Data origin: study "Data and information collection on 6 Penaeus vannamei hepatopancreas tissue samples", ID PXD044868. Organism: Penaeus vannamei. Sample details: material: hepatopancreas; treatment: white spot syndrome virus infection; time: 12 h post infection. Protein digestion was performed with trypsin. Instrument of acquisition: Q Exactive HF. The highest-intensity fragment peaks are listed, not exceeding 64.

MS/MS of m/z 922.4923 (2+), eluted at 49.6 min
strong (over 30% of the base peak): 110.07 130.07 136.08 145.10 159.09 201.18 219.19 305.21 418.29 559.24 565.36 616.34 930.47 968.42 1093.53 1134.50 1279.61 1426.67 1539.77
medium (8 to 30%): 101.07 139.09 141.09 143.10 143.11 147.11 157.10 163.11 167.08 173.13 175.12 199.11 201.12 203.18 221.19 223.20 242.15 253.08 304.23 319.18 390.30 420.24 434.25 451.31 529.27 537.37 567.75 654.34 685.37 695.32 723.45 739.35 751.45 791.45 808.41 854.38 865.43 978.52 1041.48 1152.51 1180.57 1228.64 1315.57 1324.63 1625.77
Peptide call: [iTRAQ8plex]-LFWYGQEPTVSGR
Confidence: 99%
Calculated mass: 1842.9571 Da
Share of listed intensity explained: 37%
Bond coverage: 7 of 12
Protein's organism: Penaeus vannamei
Neutral mass: 1842.970 Da
Specificity: one end was not made by the enzyme
Peak identities: 101.07 imm. Q | 136.08 imm. Y | 159.09 imm. W | 175.12 y1 | 319.18 y3 | 390.30 a1 | 418.29 b1 | 537.37 a2 | 565.36 b2 | 616.34 y6 | 723.45 a3 | 751.45 b3 | 930.47 y9 | 1093.53 y10 | 1228.64 b7 | 1279.61 y11 | 1426.67 y12